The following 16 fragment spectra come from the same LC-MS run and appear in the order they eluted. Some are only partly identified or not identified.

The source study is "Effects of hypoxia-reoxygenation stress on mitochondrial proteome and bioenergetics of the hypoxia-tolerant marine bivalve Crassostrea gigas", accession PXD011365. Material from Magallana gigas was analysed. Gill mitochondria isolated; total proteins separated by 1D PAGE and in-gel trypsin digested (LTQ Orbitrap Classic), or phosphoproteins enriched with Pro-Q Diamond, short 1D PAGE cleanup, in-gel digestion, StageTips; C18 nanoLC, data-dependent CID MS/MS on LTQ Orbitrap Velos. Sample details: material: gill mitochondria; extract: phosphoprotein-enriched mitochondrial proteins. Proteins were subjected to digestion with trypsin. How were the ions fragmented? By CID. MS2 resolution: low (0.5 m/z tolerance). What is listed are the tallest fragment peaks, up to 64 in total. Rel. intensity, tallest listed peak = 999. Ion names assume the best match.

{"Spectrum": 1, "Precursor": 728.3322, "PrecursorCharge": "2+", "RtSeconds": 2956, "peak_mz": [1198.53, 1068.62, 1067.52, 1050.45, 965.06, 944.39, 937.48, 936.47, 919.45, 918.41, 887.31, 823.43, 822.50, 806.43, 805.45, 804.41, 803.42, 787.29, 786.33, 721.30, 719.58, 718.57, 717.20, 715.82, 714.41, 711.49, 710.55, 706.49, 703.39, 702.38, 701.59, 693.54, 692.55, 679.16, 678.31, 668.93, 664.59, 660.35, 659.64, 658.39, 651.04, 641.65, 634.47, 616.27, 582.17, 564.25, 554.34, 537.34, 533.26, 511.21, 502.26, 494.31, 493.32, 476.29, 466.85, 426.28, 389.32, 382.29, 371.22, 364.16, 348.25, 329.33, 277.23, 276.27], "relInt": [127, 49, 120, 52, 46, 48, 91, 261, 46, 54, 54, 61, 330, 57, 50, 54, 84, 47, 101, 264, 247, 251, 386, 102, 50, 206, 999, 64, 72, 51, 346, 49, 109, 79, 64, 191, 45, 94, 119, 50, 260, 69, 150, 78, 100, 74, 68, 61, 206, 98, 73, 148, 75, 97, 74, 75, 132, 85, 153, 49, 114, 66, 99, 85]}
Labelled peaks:
276.27,y2
371.22,b3-H2O
389.32,y3 or b3
476.29,y4
502.26,b4-H2O
533.26,y5
634.47,y6 or b5
668.93,b12(2+)
703.39,y7-H2O
717.20,b6-H2O
721.30,y7
822.50,y8
823.43,y8 iso1
918.41,y9-H2O
936.47,y9
937.48,y9 iso1
1067.52,b10 or y10
1198.53,y11
Rank 1: EQMMNTSTGSLRT 99%
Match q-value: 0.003

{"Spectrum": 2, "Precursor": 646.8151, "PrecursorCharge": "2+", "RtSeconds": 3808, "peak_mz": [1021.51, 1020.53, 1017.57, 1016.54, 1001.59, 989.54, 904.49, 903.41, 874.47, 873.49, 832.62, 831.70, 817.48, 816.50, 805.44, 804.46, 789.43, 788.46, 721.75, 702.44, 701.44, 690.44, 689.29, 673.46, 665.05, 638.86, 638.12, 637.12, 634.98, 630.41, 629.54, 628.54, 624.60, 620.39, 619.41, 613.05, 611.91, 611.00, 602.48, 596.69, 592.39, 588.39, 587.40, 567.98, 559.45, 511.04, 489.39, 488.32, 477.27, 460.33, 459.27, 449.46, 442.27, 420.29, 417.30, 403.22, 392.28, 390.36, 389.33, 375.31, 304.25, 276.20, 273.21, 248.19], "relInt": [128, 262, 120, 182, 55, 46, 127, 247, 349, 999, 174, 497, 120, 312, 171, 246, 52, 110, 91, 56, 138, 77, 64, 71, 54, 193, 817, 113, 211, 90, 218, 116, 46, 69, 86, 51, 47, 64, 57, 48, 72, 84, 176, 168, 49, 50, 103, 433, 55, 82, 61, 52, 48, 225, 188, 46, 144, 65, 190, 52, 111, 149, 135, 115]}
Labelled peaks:
273.21,b3
304.25,y2
392.28,a4
403.22,b4-NH3
417.30,y3
420.29,b4
459.27,b5-H2O
460.33,b5-NH3
477.27,b5
488.32,y4
489.39,y4 iso1
511.04,y9(2+)
567.98,y10(2+)
587.40,y5
588.39,y5 iso1
592.39,b6
638.12,p-H2O(2+)
689.29,b7-NH3
701.44,y6
702.44,y6 iso1
788.46,b8-NH3
789.43,b8-NH3 iso1
816.50,y7
817.48,y7 iso1
873.49,y8
874.47,y8 iso1
989.54,b10
1020.53,y9
1021.51,y9 iso1
Rank 1: TGNFGN(deam)NVALER 90%; alternatively TGNFGNN(deam)VALER 5%
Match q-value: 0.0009

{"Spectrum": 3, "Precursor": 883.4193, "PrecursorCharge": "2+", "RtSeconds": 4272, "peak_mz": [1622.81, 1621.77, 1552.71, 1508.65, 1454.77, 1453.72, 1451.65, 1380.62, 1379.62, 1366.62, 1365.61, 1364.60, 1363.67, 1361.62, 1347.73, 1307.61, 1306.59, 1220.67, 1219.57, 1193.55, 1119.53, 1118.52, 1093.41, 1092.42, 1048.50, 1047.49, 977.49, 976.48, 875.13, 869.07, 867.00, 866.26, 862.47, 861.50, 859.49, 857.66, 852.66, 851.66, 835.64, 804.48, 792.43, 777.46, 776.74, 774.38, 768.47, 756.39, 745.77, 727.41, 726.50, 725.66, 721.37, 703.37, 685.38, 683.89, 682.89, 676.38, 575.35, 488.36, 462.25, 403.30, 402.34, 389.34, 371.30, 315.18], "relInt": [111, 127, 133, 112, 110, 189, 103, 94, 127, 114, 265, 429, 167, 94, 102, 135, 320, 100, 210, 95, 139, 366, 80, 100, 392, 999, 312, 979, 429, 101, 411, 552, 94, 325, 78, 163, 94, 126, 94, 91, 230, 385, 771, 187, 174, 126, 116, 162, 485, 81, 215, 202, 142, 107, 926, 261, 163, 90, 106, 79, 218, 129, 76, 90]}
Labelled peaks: no ion series assigned
Rank 1: no peptide assigned

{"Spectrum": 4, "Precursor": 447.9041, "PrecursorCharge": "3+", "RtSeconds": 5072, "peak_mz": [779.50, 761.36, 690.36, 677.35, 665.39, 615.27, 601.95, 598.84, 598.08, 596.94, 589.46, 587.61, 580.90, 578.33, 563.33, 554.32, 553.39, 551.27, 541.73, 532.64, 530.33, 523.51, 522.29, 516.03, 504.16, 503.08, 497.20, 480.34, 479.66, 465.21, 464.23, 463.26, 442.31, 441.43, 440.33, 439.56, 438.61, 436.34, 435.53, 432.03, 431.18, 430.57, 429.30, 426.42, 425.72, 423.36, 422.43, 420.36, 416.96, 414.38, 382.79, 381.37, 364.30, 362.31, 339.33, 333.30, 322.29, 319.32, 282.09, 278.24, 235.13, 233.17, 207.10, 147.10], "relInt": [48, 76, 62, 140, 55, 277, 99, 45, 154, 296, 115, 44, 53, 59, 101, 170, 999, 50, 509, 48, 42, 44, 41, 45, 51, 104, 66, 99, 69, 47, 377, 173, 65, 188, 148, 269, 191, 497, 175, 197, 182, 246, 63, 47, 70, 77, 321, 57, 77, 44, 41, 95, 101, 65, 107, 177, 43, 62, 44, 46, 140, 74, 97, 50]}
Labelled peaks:
147.10,y1
278.24,y2
333.30,b6(2+)
339.33,y5(2+)
364.30,b3
381.37,b7-H2O(2+)
382.79,y6(2+)
463.26,b4
464.23,y3
465.21,y3 iso1
563.33,y4
578.33,b5
589.46,b10-H2O(2+)
665.39,b6
677.35,y5
779.50,b7
Rank 1: HLIVN(deam)SNVWMK 99%
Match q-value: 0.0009

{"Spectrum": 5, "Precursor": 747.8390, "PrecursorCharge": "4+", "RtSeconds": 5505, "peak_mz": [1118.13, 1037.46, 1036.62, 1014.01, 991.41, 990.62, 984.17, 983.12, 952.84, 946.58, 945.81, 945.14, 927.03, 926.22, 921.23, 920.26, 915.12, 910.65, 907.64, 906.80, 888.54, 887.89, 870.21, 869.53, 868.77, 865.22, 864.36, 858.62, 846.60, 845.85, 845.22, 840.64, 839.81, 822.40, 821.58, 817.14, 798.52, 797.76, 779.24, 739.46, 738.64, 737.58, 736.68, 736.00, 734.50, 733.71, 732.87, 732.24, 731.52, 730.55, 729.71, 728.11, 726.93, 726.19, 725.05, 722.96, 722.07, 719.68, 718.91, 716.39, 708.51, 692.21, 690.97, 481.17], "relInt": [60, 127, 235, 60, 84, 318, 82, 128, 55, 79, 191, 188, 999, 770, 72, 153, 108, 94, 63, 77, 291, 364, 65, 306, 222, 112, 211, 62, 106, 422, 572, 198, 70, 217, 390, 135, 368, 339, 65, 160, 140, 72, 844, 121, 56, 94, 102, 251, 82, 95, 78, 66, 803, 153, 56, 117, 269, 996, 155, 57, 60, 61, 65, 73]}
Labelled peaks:
708.51,y6-H2O
739.46,y13(2+)
840.64,y7
926.22,y16(2+)
990.62,b9
Rank 1: DSLKMSQLSM(ox)DMKTQSSFSNFDSTEK 40%; alternatively EC(cam)ATYTPDN(deam)DRVGQQNIVQYHHWR 15%; alternatively something unlisted 45%

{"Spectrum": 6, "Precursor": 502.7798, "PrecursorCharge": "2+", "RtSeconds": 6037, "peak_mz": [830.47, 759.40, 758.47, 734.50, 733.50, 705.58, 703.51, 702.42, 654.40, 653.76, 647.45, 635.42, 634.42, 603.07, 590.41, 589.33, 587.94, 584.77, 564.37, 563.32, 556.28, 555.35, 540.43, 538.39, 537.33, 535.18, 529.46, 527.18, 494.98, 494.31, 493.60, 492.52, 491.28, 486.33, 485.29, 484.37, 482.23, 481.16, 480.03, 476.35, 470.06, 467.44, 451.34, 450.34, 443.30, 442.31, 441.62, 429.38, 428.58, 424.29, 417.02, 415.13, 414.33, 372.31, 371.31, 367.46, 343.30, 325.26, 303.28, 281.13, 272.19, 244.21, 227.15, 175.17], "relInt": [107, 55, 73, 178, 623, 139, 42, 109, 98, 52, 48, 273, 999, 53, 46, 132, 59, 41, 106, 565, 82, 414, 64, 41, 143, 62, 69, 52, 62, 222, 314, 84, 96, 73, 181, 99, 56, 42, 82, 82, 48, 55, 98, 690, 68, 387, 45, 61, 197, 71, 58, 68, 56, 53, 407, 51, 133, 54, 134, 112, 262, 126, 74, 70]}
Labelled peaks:
175.17,y1
244.21,a3
272.19,b3
303.28,y2
343.30,a4
371.31,b4
372.31,b4 iso1
414.33,a5
424.29,b5-H2O
442.31,b5
443.30,b5 iso1
450.34,y3
451.34,y3 iso1
493.60,p-H2O(2+)
537.33,b6-H2O
555.35,b6
556.28,b6 iso1
563.32,y4
564.37,y4 iso1
634.42,y5
635.42,y5 iso1
702.42,b7
703.51,b7 iso1
733.50,y6
734.50,y6 iso1
830.47,b8
Rank 1: N(deam)GVVAIFQR 98%
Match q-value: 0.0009

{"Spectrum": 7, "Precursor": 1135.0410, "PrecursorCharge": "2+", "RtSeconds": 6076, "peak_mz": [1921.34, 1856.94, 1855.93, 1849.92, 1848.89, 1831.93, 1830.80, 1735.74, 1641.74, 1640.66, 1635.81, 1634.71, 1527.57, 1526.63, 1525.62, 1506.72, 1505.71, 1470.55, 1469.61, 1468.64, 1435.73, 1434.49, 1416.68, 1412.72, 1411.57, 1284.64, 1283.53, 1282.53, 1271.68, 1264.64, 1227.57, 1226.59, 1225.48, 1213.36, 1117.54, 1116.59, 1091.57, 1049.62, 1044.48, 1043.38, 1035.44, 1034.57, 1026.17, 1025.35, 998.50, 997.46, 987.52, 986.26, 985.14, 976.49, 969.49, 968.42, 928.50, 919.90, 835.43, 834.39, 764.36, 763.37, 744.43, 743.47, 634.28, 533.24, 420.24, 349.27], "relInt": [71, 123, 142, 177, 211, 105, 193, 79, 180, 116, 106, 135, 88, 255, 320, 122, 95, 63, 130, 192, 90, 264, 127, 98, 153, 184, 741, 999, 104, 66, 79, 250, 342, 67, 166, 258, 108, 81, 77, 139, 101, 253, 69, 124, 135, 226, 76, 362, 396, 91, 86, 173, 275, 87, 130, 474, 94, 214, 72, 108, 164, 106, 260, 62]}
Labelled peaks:
349.27,y3
420.24,y4
533.24,y5
634.28,y6
743.47,b7
763.37,y7
764.36,y7 iso1
834.39,y8
835.43,y8 iso1
928.50,y18(2+)
968.42,b10-H2O
985.14,y19(2+)
997.46,y9
998.50,y9 iso1
1025.35,b11-H2O or y20-H2O(2+)
1034.57,y20(2+)
1043.38,b11
1044.48,b11 iso1
1225.48,y11
1226.59,y11 iso1
1264.64,y12-H2O
1271.68,b13
1282.53,y12
1283.53,y12 iso1
1411.57,y13
1412.72,y13 iso1
1416.68,b14-H2O
1434.49,b14
1468.64,y14
1469.61,y14 iso1
1505.71,b15
1525.62,y15
1526.63,y15 iso1
1634.71,b16
1635.81,b16 iso1
1640.66,y16
1735.74,b17
1830.80,b18-H2O
1831.93,b18-H2O iso1
1848.89,b18
1849.92,b18 iso1
Rank 1: SIVLSQDGGEGPMYAETIADSK picked at isotope +1 99%
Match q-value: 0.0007

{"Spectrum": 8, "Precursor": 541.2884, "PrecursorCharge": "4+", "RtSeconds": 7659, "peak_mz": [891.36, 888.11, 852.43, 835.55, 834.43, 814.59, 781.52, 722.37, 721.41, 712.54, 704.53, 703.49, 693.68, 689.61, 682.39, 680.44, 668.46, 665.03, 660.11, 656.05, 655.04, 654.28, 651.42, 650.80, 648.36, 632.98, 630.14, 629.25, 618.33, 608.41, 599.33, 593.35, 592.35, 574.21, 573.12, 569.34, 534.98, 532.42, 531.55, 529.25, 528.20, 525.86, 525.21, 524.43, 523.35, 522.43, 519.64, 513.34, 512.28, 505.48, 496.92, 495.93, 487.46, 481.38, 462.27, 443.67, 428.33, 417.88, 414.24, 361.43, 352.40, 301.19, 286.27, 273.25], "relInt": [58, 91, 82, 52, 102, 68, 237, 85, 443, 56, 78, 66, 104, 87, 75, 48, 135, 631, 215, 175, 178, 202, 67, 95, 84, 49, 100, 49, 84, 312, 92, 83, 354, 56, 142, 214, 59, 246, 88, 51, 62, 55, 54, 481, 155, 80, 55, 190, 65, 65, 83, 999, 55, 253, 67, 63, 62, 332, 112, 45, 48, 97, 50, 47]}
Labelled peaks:
417.88,y7(2+)
513.34,b10-H2O(2+)
522.43,b10(2+)
569.34,b6-NH3
592.35,y5
593.35,y5 iso1
599.33,b12-H2O(2+)
608.41,b12(2+)
665.03,b13(2+)
721.41,y6
722.37,y6 iso1
814.59,b16(2+)
834.43,y7
835.55,y7 iso1
888.11,b17(2+)
Rank 1: ALDANTSKELN(deam)GILEGFLQK 65%; alternatively ALDAN(deam)TSKELNGILEGFLQK 15%; alternatively something unlisted 20%

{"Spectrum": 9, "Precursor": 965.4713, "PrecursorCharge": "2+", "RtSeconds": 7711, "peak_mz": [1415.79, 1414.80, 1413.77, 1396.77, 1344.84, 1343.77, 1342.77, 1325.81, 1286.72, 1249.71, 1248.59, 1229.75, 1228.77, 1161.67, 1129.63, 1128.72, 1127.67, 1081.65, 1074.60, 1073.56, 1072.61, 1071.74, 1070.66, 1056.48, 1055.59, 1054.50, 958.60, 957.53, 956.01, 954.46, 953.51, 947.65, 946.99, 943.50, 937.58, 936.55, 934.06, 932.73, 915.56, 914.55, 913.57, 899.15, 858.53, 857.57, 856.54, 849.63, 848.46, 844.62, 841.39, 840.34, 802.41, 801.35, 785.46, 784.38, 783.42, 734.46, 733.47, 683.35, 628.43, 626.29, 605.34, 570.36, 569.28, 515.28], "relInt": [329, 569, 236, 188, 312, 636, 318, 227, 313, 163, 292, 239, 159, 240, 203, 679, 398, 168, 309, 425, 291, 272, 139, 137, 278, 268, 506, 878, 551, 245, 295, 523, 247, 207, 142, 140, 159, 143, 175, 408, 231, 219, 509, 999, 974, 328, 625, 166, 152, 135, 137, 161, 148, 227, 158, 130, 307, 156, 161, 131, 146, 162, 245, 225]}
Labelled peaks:
515.28,y9(2+)
683.35,b6-H2O or y6-NH3
783.42,y7-H2O
784.38,b7-H2O or y7-NH3
801.35,y7
1128.72,y10
1229.75,y11
1342.77,y12
Rank 1: TGLC(cam)RLTVEVTM(ox)DSFGK 25%; alternatively LQ(deam)FEYSSLLDQTELSR 10%; alternatively something unlisted 65%

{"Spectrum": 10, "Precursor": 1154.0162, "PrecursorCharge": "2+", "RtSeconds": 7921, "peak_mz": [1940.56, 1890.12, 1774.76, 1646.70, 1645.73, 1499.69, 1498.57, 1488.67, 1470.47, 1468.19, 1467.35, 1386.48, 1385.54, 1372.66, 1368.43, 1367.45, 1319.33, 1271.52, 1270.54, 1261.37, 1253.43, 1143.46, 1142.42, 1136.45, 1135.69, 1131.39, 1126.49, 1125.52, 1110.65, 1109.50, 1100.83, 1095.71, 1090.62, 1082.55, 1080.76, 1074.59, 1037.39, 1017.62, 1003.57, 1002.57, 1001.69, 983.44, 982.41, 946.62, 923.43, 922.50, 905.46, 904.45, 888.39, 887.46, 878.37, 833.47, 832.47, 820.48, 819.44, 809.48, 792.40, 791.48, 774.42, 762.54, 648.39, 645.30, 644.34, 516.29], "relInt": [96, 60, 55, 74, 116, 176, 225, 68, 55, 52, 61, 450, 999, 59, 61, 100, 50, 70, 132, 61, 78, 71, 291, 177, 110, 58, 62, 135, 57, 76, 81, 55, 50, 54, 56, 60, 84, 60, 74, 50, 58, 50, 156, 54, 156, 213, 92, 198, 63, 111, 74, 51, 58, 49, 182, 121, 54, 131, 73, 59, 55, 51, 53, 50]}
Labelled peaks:
516.29,b5-H2O
644.34,b6-H2O
648.39,y6
762.54,y7
791.48,b7-H2O
809.48,b7
819.44,y8
820.48,y8 iso1
878.37,y15-H2O(2+)
887.46,y15(2+)
904.45,b8-H2O
922.50,b8
923.43,b8 iso1
982.41,y9
983.44,y9 iso1
1037.39,b9
1125.52,y19(2+) or y10-NH3
1142.42,y10
1143.46,y10 iso1
1253.43,y11-NH3
1270.54,y11
1271.52,y11 iso1
1367.45,y12-H2O
1385.54,y12
1386.48,y12 iso1
1488.67,b12
1498.57,y13
1499.69,y13 iso1
1645.73,y14
1646.70,y14 iso1
Rank 1: GFTLDQFIN(deam)QC(cam)YGNTEDVGK 95%
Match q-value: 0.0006

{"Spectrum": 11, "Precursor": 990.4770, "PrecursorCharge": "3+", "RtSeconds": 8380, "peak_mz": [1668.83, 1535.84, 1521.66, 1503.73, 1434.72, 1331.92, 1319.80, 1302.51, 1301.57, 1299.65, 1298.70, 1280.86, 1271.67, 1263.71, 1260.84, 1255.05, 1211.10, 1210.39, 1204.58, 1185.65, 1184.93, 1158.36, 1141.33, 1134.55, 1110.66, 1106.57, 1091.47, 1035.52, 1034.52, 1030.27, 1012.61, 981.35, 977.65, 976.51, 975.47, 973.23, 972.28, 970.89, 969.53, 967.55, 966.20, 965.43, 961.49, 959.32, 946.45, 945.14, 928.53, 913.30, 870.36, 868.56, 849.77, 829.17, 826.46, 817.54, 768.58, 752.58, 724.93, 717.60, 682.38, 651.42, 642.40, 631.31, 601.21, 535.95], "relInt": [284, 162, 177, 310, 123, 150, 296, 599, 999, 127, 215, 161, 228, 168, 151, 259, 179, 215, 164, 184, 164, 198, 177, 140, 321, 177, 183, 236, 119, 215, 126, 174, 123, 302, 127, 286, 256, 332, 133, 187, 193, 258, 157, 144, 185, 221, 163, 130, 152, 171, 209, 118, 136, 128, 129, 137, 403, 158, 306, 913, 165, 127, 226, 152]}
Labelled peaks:
601.21,b5
631.31,y6
651.42,y12(2+)
724.93,y13(2+)
768.58,y14(2+)
849.77,y15(2+)
913.30,b9-H2O
959.32,y9-NH3
970.89,y17(2+)
976.51,y9
977.65,y9 iso1
1030.27,b10
1091.47,y10
1110.66,b20-H2O(2+)
1141.33,y21(2+) or b11-NH3
1158.36,b11
1184.93,y22(2+)
1204.58,y11
1255.05,b23(2+)
1271.67,b12
1301.57,y12
1302.51,y12 iso1
1319.80,b24(2+)
1434.72,b13
1503.73,b14-H2O
1521.66,b14
1535.84,y14
1668.83,b15
Rank 1: IMNELSAN(deam)GVQIYSFPIDDETVAEANK 80%; alternatively IMNELSANGVQ(deam)IYSFPIDDETVAEANK 5%; alternatively something unlisted 15%

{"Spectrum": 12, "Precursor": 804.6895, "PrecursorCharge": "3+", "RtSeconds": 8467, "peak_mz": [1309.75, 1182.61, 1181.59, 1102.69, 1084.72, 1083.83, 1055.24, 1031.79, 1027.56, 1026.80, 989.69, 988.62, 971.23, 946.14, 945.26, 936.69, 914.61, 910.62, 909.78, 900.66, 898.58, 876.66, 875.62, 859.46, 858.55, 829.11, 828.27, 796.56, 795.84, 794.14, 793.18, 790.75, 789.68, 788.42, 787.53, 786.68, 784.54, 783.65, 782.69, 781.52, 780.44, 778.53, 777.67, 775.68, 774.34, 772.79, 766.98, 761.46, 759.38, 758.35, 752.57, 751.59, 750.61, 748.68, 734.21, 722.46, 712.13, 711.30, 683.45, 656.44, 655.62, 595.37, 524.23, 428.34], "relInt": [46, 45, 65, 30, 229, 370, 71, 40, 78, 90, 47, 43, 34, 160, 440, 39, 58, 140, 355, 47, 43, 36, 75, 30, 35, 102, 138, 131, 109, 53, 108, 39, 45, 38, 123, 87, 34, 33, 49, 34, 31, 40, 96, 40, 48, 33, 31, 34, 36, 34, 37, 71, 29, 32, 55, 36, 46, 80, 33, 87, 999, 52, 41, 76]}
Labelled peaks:
524.23,b5
595.37,b6
655.62,b12(2+)
683.45,y5
758.35,b7
759.38,b14(2+)
777.67,y13(2+)
796.56,y6
828.27,y14(2+)
909.78,y15(2+)
945.26,y16(2+)
1026.80,y17(2+)
1055.24,y18(2+)
1083.83,y19(2+)
Rank 1: DMGGYAYTSDFTHAVIDNLQH(cam) 45%; alternatively DMGGYAYTSDFTHAVID(cam)NLQH 25%; alternatively something unlisted 30%

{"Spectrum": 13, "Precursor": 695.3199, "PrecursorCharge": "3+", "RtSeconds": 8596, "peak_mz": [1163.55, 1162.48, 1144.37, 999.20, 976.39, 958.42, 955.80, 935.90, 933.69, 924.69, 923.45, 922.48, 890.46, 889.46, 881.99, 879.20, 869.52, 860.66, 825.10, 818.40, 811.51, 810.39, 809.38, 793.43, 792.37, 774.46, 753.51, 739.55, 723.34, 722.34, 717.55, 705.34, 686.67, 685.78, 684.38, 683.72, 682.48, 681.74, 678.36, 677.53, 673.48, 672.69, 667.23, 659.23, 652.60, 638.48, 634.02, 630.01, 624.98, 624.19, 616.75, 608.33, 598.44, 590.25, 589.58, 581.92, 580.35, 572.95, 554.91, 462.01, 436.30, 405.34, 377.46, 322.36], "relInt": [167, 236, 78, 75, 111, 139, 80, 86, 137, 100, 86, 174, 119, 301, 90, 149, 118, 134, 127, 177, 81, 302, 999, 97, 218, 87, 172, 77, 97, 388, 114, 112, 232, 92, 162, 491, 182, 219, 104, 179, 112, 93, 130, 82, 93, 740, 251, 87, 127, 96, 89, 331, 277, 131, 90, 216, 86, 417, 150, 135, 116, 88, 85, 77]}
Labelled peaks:
322.36,y2
405.34,y7(2+)
436.30,y3
554.91,y9(2+)
572.95,b10-H2O(2+)
581.92,b10(2+)
590.25,b5
598.44,y10(2+)
608.33,y5
634.02,y11(2+)
638.48,b11(2+)
705.34,b6
722.34,y6
723.34,y6 iso1
792.37,y7-NH3
793.43,y7-NH3 iso1
809.38,y7
810.39,y7 iso1
818.40,b7
825.10,b15(2+)
869.52,y15(2+)
881.99,b16(2+)
889.46,b8
890.46,b8 iso1
922.48,y8
923.45,y8 iso1
933.69,y16(2+)
958.42,b9-H2O
976.39,b9
1162.48,b10
1163.55,b10 iso1
Rank 1: AFQDQDLASWLSNN(deam)GNFR 95%

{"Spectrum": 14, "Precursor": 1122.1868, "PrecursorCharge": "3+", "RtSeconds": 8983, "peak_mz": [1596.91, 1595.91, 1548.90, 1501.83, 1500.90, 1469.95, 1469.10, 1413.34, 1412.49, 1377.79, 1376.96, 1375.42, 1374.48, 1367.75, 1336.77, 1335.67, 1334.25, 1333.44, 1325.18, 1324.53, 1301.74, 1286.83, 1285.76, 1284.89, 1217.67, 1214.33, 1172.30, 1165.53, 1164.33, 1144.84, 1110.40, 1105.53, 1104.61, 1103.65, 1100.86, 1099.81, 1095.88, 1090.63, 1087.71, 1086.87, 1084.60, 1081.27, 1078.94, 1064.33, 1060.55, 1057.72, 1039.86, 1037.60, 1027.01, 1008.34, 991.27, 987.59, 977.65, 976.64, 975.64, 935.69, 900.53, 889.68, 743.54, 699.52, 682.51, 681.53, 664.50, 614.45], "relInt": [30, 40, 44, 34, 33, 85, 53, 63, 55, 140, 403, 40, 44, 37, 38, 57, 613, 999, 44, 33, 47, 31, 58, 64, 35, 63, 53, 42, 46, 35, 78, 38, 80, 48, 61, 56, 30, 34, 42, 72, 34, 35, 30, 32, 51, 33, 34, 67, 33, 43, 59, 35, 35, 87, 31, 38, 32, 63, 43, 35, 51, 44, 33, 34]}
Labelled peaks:
1333.44,y23(2+)
1376.96,y24(2+)
Rank 1: LALENASPPQGINYVMHTFDQPTEC(cam)SVC(cam)GK picked at isotope +1 80%; alternatively LALENASPPQGIN(deam)YVMHTFDQPTEC(cam)SVC(cam)GK 5%; alternatively something unlisted 15%

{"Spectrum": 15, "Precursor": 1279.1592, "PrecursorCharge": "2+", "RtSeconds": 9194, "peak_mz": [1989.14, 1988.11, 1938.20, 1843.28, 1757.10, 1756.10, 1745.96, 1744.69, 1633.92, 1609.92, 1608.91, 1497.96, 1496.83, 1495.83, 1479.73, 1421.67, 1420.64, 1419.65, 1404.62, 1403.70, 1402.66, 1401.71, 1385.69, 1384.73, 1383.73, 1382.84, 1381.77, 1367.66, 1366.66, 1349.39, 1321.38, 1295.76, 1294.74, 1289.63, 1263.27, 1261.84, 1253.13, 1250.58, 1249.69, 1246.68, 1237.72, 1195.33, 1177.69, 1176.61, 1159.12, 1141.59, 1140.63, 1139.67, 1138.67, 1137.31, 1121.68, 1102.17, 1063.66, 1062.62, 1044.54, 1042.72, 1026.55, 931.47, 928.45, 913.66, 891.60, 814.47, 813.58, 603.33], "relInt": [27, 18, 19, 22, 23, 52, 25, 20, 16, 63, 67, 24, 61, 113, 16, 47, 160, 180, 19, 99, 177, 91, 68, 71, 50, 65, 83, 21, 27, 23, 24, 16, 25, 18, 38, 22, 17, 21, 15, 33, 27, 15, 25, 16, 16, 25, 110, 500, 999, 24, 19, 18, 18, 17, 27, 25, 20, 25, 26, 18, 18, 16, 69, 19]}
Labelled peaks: no ion series assigned
Rank 1: no peptide assigned

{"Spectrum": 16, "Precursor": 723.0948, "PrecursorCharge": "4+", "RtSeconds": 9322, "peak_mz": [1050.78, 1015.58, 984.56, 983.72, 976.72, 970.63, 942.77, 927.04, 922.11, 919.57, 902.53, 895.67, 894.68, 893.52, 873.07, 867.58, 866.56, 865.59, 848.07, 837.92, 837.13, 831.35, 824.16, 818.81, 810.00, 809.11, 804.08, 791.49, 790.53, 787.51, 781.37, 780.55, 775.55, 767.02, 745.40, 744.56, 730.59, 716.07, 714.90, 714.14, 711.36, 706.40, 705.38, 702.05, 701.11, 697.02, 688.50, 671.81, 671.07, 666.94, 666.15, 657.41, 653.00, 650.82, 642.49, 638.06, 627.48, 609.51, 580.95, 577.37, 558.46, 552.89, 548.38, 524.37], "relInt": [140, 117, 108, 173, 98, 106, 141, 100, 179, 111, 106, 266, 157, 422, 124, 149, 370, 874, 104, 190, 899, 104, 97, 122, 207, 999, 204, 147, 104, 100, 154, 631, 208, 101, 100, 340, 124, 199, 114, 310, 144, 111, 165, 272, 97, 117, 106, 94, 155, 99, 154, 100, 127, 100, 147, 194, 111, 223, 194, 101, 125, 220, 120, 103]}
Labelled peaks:
580.95,b10(2+)
702.05,b12(2+)
744.56,y12(2+)
775.55,b13(2+)
809.11,y13(2+)
865.59,y14(2+)
922.11,y15(2+)
Rank 1: KIDNDFANELIEFSTGYEH(cam)GEYIK 15%; alternatively KIDNDFANELIEFSTGYEHGE(cam)YIK 10%; alternatively KIDNDFANELIEFSTGYE(cam)HGEYIK 5%; alternatively something unlisted 70%